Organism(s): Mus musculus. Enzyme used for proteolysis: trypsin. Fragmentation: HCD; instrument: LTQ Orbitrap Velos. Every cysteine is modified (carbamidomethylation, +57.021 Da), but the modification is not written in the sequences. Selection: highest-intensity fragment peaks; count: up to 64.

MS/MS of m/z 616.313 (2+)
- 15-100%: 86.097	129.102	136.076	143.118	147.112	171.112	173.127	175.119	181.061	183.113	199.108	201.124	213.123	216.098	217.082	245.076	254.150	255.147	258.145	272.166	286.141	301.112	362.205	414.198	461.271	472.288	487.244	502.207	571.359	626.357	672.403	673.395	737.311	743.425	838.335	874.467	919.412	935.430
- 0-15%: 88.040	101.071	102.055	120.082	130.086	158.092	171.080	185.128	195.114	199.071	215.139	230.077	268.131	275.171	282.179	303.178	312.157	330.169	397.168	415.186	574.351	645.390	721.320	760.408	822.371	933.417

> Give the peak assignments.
[(86.097, "imm. L/I"), (217.082, "a2"), (245.076, "b2"), (362.205, "y3"), (301.112, "internal-NDA"), (147.112, "y1"), (414.198, "internal-INDA"), (129.102, "y1-H2O"), (461.271, "y4"), (874.467, "y8"), (258.145, "y2-NH3"), (574.351, "y5"), (760.408, "y7"), (102.055, "imm. E"), (101.071, "imm. Q"), (130.086, "y1-NH3"), (275.171, "y2"), (645.390, "y6"), (88.040, "a1"), (330.169, "a3")]

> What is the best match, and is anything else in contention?
DEINDALVSQK, near certain

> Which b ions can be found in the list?
b2.

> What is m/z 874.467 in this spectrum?
The annotation at m/z 874.467 is y8, which stands for the last 8 residues (NDALVSQK), charge 1+.

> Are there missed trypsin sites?
Missed cleavages: none.

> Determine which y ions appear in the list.
y1, y2, y3, y4, y5, y6, y7 and y8.